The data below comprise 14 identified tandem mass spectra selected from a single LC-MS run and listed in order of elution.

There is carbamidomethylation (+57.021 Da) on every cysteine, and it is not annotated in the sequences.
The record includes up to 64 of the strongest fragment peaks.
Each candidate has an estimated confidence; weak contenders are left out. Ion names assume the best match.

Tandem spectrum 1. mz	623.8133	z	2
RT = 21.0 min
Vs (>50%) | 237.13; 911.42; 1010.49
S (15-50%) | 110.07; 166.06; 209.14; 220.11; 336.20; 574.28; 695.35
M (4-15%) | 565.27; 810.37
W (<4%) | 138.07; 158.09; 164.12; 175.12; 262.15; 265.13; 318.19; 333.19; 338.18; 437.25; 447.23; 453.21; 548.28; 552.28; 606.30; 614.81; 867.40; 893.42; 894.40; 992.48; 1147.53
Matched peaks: H immonium (110.07); y1-NH3 (158.09); y1 (175.12); a2 (209.14); b2 (237.13); y2 (262.15); b3-H2O (318.19); y3 (333.19); b3 (336.20); internal-HVT (338.18); b4 (437.25); y4 (447.23); internal-HVTD (453.21); y5 (548.28); b5 (552.28); y10-H2O²⁺ (565.27); y10²⁺ (574.28); prec-H2O²⁺ (614.81); y6 (695.35); y7 (810.37); y8-H2O (893.42); y8-NH3 (894.40); y8 (911.42); y9-H2O (992.48); y9 (1010.49)
Assignment: VHVTDFTNASR (firm, 99%)
PTMs: none | Error: +1.5 ppm | Observed mass: 1245.612 Da

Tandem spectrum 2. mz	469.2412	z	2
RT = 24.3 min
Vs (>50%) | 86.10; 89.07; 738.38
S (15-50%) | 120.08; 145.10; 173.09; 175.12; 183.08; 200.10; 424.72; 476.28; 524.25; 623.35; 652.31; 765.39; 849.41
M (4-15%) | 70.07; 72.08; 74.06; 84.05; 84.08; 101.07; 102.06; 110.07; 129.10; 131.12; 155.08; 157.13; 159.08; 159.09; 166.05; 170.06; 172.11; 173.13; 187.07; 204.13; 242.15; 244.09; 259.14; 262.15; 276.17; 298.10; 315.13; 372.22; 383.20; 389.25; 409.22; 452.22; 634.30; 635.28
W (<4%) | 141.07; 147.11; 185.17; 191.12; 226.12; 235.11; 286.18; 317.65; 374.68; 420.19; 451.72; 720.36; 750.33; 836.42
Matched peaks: T immonium (74.06); Q-NH3 immonium (84.05); L/I immonium (86.10); Q immonium (101.07); F immonium (120.08); a2 (172.11); y1 (175.12); b2-NH3 (183.08); b2 (200.10); internal-FS (235.11); internal-QD (244.09); y2-NH3 (259.14); y2 (276.17); b3-NH3 (298.10); b3 (315.13); y3-NH3 (372.22); y3 (389.25); y7-H2O²⁺ (424.72); y4 (476.28); y5 (623.35); y6-H2O (720.36); y6 (738.38); y7-NH3 (849.41)
Assignment: AQDFSLTR (good, 85%); alternatively TALQDFSR (speculative, 15%)
PTMs: none | Error: +1.4 ppm | Observed mass: 936.468 Da

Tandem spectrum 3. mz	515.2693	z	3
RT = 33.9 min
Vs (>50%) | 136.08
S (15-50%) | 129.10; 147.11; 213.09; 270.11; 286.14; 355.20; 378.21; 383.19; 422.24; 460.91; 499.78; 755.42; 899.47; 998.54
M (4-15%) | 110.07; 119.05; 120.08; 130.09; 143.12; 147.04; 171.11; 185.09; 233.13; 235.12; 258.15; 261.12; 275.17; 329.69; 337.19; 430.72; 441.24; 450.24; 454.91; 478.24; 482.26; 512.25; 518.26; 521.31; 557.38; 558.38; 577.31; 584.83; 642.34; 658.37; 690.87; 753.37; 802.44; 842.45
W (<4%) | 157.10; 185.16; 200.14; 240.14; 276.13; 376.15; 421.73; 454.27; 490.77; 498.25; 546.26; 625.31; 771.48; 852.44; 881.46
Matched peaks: H immonium (110.07); F immonium (120.08); y1-H2O (129.10); y1-NH3 (130.09); Y immonium (136.08); internal-GI-CO (143.12); y1 (147.11); internal-VG (157.10); internal-GI (171.11); internal-SP (185.09); internal-PD (213.09); a2 (233.13); internal-PH (235.12); y2-NH3 (258.15); b2 (261.12); internal-PDG (270.11); y2 (275.17); internal-FQ (276.13); internal-DGI (286.14); y5²⁺ (329.69); b3 (376.15); y6²⁺ (378.21); internal-PDGI (383.19); y7²⁺ (421.73); y3 (422.24); y8-H2O²⁺ (441.24); y8²⁺ (450.24); y13³⁺ (460.91); internal-PDGIV (482.26); y9-H2O²⁺ (490.77); y9²⁺ (499.78); b10²⁺ (512.25); a5 (518.26); y4 (521.31); b5 (546.26); y11²⁺ (584.83); y12²⁺ (642.34); y5 (658.37); y13²⁺ (690.87); y6 (755.42); y7 (842.45); y8-H2O (881.46); y8 (899.47); y9 (998.54)
Assignment: YPDGIVGSPHVFQK (firm, 99%)
PTMs: none | Error: +1.9 ppm | Observed mass: 1542.786 Da

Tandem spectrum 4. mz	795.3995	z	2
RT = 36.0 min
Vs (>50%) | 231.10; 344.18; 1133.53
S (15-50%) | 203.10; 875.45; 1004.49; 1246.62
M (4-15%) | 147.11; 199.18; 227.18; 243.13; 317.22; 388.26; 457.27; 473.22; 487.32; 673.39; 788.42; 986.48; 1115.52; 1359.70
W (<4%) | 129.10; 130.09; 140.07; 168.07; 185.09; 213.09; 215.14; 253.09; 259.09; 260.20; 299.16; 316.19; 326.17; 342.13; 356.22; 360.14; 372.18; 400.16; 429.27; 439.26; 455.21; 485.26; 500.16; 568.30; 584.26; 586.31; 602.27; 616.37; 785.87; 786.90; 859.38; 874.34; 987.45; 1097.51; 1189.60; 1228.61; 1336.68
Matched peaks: y1-H2O (129.10); y1-NH3 (130.09); y1 (147.11); internal-II-CO (199.18); a2 (203.10); b2-H2O (213.09); internal-EI-CO (215.14); internal-II (227.18); b2 (231.10); internal-EI (243.13); internal-EE (259.09); y2 (260.20); a3 (316.19); y3 (317.22); b3-H2O (326.17); b3 (344.18); internal-EII (356.22); internal-IEE (372.18); y4 (388.26); a4 (429.27); b4-H2O (439.26); b4 (457.27); internal-EIIE (485.26); y5 (487.32); b5-H2O (568.30); b5 (586.31); y6 (616.37); y7 (673.39); y8 (788.42); y9 (875.45); y10-H2O (986.48); y10 (1004.49); y11-H2O (1115.52); y11 (1133.53); y12-H2O (1228.61); y12 (1246.62); y13 (1359.70)
Assignment: TEIIEESDGEVAGLK (firm, 99%)
PTMs: none | Error: +0.8 ppm | Observed mass: 1588.784 Da

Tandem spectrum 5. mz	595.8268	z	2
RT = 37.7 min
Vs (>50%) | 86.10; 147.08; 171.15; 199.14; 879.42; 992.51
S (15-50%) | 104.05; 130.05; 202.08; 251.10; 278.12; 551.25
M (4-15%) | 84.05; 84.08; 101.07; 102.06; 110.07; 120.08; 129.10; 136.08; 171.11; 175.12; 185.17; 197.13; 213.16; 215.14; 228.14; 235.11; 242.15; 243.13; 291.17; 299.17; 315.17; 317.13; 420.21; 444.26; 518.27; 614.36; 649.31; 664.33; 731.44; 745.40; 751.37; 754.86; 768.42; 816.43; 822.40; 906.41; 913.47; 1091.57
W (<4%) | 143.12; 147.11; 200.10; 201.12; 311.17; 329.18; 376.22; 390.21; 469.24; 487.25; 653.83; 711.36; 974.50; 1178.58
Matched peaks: E-H2O immonium (84.05); K-NH3 immonium (84.08); L/I immonium (86.10); E immonium (102.06); M immonium (104.05); y1-H2O (129.10); internal-LG-CO (143.12); y1 (147.11); internal-LG (171.11); a2 (171.15); internal-VL-CO (185.17); b2 (199.14); internal-SI (201.12); internal-VL (213.16); internal-LGA (242.15); y3 (291.17); internal-LGAS (329.18); y4 (420.21); y5 (551.25); y6 (664.33); y7 (751.37); y8 (822.40); y9 (879.42); y10-H2O (974.50); y10 (992.51); y11 (1091.57)
Assignment: VVLGASIMEGSK (firm, 99%)
PTMs: none | Error: +1.2 ppm | Observed mass: 1189.639 Da

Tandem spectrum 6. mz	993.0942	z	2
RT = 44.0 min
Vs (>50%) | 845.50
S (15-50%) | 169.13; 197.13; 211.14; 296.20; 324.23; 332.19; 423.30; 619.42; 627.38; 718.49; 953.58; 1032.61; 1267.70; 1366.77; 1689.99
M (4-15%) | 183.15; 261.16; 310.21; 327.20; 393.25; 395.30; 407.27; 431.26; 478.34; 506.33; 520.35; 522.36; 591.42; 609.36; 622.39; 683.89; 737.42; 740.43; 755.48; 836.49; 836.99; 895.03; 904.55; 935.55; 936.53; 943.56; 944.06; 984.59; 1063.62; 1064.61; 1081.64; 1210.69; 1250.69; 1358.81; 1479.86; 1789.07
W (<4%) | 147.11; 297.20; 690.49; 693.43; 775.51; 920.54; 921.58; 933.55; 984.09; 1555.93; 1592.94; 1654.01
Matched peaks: y1 (147.11); a2 (169.13); internal-PL-CO (183.15); b2 (197.13); internal-PL (211.14); y2 (261.16); b3 (296.20); b3 iso1 (297.20); internal-VPL (310.21); internal-PLI (324.23); internal-PTK (327.20); y3 (332.19); b4 (393.25); internal-PVPL (407.27); internal-VPLI (423.30); y4 (431.26); a5 (478.34); b5 (506.33); internal-PVPLI (520.35); a6 (591.42); internal-PLIVGE (609.36); b6 (619.42); internal-PTKPVV (622.39); y6 (627.38); y13²⁺ (683.89); a7 (690.49); b7 (718.49); y14²⁺ (740.43); y7 (755.48); b8 (775.51); y16-H2O²⁺ (836.49); y16-NH3²⁺ (836.99); y16²⁺ (845.50); y17²⁺ (895.03); b9 (904.55); y18²⁺ (943.56); y18²⁺ iso1 (944.06); y9 (953.58); prec-H2O²⁺ (984.09); prec-NH3²⁺ (984.59); b10 (1032.61); y10-H2O (1063.62); y10-NH3 (1064.61); y10 (1081.64); y11 (1210.69); y12-NH3 (1250.69); y12 (1267.70); b13 (1358.81); y13 (1366.77); y14 (1479.86); y15 (1592.94); y16 (1689.99); y17 (1789.07)
Assignment: VPVPLIVGEQPTKPVVANK (firm, 99%)
PTMs: none | Error: +0.9 ppm | Observed mass: 1984.174 Da

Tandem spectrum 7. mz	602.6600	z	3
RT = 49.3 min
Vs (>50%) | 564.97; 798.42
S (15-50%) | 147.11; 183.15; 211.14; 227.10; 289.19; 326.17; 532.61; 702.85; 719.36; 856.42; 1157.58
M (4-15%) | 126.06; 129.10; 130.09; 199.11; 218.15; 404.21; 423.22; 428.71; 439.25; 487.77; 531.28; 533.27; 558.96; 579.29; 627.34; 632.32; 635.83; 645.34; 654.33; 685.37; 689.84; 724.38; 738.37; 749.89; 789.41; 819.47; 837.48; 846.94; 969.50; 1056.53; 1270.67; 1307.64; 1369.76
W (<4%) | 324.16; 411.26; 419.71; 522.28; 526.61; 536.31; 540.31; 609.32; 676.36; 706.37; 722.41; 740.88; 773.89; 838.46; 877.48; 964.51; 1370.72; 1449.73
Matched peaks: y1-H2O (129.10); y1-NH3 (130.09); y1 (147.11); a2 (183.15); internal-PE-CO (199.11); b2 (211.14); y2 (218.15); internal-PE (227.10); y3 (289.19); internal-PPE (324.16); internal-PEV (326.17); y4 (404.21); y8-H2O²⁺ (419.71); internal-PPEV (423.22); y8²⁺ (428.71); internal-PEVL (439.25); y15³⁺ (532.61); b5 (536.31); internal-PEVLT (540.31); y16³⁺ (564.97); y11²⁺ (579.29); internal-PEVLTS (627.34); y6 (632.32); y12²⁺ (635.83); y13-H2O²⁺ (676.36); y13²⁺ (685.37); y7 (719.36); y14-H2O²⁺ (740.88); y14²⁺ (749.89); y15-H2O²⁺ (789.41); y15²⁺ (798.42); b8-H2O (819.47); b8 (837.48); y16²⁺ (846.94); y8 (856.42); y9 (969.50); y10 (1056.53); y11 (1157.58); y12 (1270.67)
Assignment: IPPEVLTSLHSVEDAAK (firm, 99%)
PTMs: none | Error: +0.6 ppm | Observed mass: 1804.958 Da

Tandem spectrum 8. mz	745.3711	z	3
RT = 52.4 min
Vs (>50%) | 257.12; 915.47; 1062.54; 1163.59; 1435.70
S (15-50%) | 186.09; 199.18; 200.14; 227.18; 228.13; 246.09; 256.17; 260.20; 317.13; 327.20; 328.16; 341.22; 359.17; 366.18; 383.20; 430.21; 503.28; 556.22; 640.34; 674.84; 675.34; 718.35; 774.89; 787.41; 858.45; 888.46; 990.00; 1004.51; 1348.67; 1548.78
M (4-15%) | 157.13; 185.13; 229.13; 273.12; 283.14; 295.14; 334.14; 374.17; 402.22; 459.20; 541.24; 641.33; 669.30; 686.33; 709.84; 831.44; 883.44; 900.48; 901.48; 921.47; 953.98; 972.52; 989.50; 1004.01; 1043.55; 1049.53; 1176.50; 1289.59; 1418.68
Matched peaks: internal-GQ (186.09); internal-LI-CO (199.18); internal-NL-CO (200.14); internal-LI (227.18); internal-NL (228.13); a3 (229.13); internal-MN (246.09); b3 (257.12); y2 (260.20); internal-SGQ (273.12); internal-AMN (317.13); b4 (328.16); internal-NLI (341.22); internal-MNL (359.17); internal-SGQT (374.17); internal-AMNL (430.21); b5 (459.20); y4 (503.28); b6-NH3 (556.22); y5 (640.34); b7-NH3 (669.30); y12²⁺ (674.84); y12²⁺ iso1 (675.34); b7 (686.33); y13-NH3²⁺ (709.84); y13²⁺ (718.35); y14²⁺ (774.89); y6 (787.41); y15²⁺ (831.44); y7 (858.45); y16²⁺ (888.46); y8 (915.47); y17²⁺ (953.98); y18²⁺ (989.50); y18²⁺ iso1 (990.00); y9 (1062.54); y10 (1163.59); y12 (1348.67); y13-NH3 (1418.68); y13 (1435.70); y14 (1548.78)
Assignment: AGQAMNLISGQTFGAFHNEIK (firm, 99%)
PTMs: none | Error: -1.6 ppm | Observed mass: 2233.091 Da
Likely co-fragmented peptide: AIAALQALENSPYK (2+, m/z 744.91): b2 (185.13); b3 (256.17); b4 (327.20); y8 (921.47); y9 (1049.53)

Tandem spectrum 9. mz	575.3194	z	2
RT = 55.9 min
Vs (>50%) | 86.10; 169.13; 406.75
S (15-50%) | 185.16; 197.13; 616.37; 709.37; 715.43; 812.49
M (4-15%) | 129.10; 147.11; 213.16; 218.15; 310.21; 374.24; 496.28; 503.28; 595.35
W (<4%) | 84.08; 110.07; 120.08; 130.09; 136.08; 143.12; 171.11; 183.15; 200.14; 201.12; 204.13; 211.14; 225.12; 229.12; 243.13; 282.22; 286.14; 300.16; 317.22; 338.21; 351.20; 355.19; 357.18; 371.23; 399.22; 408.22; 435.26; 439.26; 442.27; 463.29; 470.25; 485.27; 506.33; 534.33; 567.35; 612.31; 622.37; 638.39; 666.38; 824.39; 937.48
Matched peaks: K-NH3 immonium (84.08); L/I immonium (86.10); F immonium (120.08); y1-H2O (129.10); y1-NH3 (130.09); y1 (147.11); a2 (185.16); y2 (204.13); b2 (213.16); y3 (351.20); y7²⁺ (355.19); y4 (408.22); a6 (567.35); b6 (595.35); y6 (612.31); y7 (709.37); y8 (824.39); y9 (937.48)
Assignment: LVLDPGFGFGK (firm, 99%)
PTMs: none | Error: +1.1 ppm | Observed mass: 1148.624 Da

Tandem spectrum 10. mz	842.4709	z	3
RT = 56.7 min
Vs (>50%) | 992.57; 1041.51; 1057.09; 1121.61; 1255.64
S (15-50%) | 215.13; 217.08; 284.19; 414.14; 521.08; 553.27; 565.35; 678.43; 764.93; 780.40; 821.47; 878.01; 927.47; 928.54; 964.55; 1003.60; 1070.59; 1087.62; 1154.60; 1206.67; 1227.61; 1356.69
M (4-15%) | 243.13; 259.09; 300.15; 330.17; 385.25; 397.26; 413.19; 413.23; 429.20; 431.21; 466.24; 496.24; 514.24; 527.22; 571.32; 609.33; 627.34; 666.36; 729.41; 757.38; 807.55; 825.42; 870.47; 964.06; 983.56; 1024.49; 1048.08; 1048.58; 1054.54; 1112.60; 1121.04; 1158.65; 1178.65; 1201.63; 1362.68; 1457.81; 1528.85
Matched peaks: y3 (397.26); internal-GIEE (429.20); y5 (565.35); y6 (678.43); y14²⁺ (729.41); y15²⁺ (764.93); y16²⁺ (821.47); y17²⁺ (878.01); y18²⁺ (928.54); y19²⁺ (964.06); y19²⁺ iso1 (964.55); y20-H2O²⁺ (983.56); y20²⁺ (992.57); y9 (1003.60); y21-H2O²⁺ (1048.08); y21-NH3²⁺ (1048.58); y21²⁺ (1057.09); y22-H2O²⁺ (1112.60); y22²⁺ (1121.61); y24²⁺ (1206.67); y14 (1457.81); y15 (1528.85)
Assignment: LGIEEGATLLAGGPDKPIDLPAHLK (firm, 99%)
PTMs: none | Error: +0.3 ppm | Observed mass: 2524.391 Da
Likely co-fragmented peptide: TDLTTLNFNLSGAYR (2+, m/z 843.43): b3 (330.17); b4 (431.21); y4 (466.24); y5 (553.27); y6 (666.36); y7 (780.40); y8 (927.47); y9 (1041.51); y10 (1154.60); y11 (1255.64); y12 (1356.69)

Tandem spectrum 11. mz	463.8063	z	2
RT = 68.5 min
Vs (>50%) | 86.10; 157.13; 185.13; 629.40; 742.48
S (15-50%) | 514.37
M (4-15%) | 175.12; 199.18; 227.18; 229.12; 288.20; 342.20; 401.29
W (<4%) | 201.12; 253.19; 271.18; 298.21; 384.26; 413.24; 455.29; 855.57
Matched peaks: L/I immonium (86.10); a2 (157.13); y1 (175.12); b2 (185.13); internal-LL-CO (199.18); internal-LD-CO (201.12); internal-LL (227.18); internal-LD (229.12); y2-NH3 (271.18); y2 (288.20); b3 (298.21); internal-LLD (342.20); y3-NH3 (384.26); y3 (401.29); b4 (413.24); internal-LLDI (455.29); y4 (514.37); y5 (629.40); y6 (742.48); y7 (855.57)
Assignment: ALLDILLR (firm, 99%)
PTMs: none | Error: +2.2 ppm | Observed mass: 925.598 Da

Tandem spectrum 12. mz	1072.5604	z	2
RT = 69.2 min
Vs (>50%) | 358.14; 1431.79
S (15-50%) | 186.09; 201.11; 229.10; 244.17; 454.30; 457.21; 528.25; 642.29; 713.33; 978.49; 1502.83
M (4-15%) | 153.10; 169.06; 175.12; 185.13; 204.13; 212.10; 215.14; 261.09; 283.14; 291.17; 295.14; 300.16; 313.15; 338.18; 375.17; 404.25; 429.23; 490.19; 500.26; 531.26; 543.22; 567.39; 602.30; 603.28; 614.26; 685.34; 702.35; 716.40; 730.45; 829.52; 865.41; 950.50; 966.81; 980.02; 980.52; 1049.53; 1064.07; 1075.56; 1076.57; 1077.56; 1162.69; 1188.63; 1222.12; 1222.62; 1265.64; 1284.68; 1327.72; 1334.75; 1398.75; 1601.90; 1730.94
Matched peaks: b2-NH3 (169.06); b2 (186.09); internal-PM-CO (201.11); internal-PM (229.10); y2 (244.17); internal-ME (261.09); b3 (283.14); internal-EVA (300.16); internal-PME (358.14); y4 (454.30); internal-PMEV (457.21); internal-PGDGY (490.19); internal-PMEVA (528.25); b5 (543.22); y5 (567.39); internal-PGDGYI (603.28); b6 (642.29); a7 (685.34); b7 (713.33); y13²⁺ (716.40); y6 (730.45); y7 (829.52); y18²⁺ (980.02); y18²⁺ iso1 (980.52); y10 (1162.69); y12 (1334.75); y13 (1431.79); y14 (1502.83); y15 (1601.90); y16 (1730.94)
Assignment: GQPMEVAPGDGYIVYLPIPK (firm, 99%)
PTMs: none | Error: +1.8 ppm | Observed mass: 2143.106 Da

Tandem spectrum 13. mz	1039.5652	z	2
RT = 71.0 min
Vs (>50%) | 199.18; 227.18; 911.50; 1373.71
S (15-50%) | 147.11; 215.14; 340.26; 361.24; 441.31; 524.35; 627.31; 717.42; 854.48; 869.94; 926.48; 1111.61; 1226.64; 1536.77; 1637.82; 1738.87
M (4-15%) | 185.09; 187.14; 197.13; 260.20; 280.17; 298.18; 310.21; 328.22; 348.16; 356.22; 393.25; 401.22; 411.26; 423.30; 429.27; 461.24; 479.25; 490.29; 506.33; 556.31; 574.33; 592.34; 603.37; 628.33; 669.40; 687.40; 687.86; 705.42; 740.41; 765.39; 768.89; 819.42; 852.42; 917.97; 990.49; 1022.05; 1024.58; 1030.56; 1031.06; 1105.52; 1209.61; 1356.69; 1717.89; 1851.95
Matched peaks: y1 (147.11); internal-LT-CO (187.14); internal-LT-H2O (197.13); a2 (199.18); internal-LT (215.14); b2 (227.18); y2 (260.20); internal-LLT-H2O (310.21); internal-LLT (328.22); b3 (340.26); y3 (361.24); b4-H2O (423.30); internal-LLTT (429.27); b4 (441.31); internal-LTTY (479.25); y4 (490.29); b5-H2O (524.35); y10²⁺ (556.31); y5 (603.37); b6-H2O (687.40); b6 (705.42); y6 (717.42); y13²⁺ (768.89); y14²⁺ (819.42); y7 (854.48); y15²⁺ (869.94); y8 (911.50); y16-NH3²⁺ (917.97); y16²⁺ (926.48); y9 (1024.58); prec-H2O²⁺ (1030.56); prec-NH3²⁺ (1031.06); y10 (1111.61); y11-NH3 (1209.61); y11 (1226.64); y12-NH3 (1356.69); y12 (1373.71); y13 (1536.77); y14 (1637.82); b15 (1717.89); y15 (1738.87); y16 (1851.95)
Assignment: LLLTTYFDSIGHNLETIK (firm, 99%)
PTMs: none | Error: +3.0 ppm | Observed mass: 2077.116 Da

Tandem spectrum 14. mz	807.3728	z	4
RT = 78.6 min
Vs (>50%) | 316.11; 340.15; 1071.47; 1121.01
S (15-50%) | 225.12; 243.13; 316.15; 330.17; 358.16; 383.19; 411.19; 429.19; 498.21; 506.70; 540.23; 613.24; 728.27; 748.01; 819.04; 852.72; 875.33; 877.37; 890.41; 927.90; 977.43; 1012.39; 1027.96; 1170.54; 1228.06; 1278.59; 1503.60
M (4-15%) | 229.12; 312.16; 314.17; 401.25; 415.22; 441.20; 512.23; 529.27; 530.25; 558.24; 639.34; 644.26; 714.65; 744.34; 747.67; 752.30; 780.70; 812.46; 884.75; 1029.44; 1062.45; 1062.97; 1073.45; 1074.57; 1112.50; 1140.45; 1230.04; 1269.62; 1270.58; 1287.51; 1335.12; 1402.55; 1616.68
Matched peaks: b2-H2O (225.12); internal-LD (229.12); b2 (243.13); internal-AEL (314.17); internal-DAE (316.11); internal-TDV (316.15); a3 (330.17); b3-H2O (340.15); b3 (358.16); b4-H2O (411.19); internal-AELT (415.22); y3 (498.21); y7²⁺ (506.70); a5 (530.25); b5-H2O (540.23); b5 (558.24); y4 (613.24); y9²⁺ (644.26); y17³⁺ (714.65); y5 (728.27); y18³⁺ (747.67); y18³⁺ iso1 (748.01); y11²⁺ (752.30); y19³⁺ (780.70); y20³⁺ (819.04); y21³⁺ (852.72); y6 (875.33); y13²⁺ (877.37); y22³⁺ (890.41); y14²⁺ (927.90); y15²⁺ (977.43); y7 (1012.39); y16²⁺ (1027.96); y17-NH3²⁺ (1062.97); y17²⁺ (1071.47); y18²⁺ (1121.01); y8 (1140.45); y19²⁺ (1170.54); y20²⁺ (1228.06); y21²⁺ (1278.59); y22²⁺ (1335.12); y10 (1402.55); y11 (1503.60); y12 (1616.68)
Assignment: ELDAELTDVVSTVTHLTDFQHFDDYCR (firm, 99%)
PTMs: only the fixed ones | Error: +1.9 ppm | Observed mass: 3225.462 Da

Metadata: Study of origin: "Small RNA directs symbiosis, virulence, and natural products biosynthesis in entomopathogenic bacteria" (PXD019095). Source organism: Photorhabdus laumondii. The sample was digested using trypsin. Instrument | Q Exactive.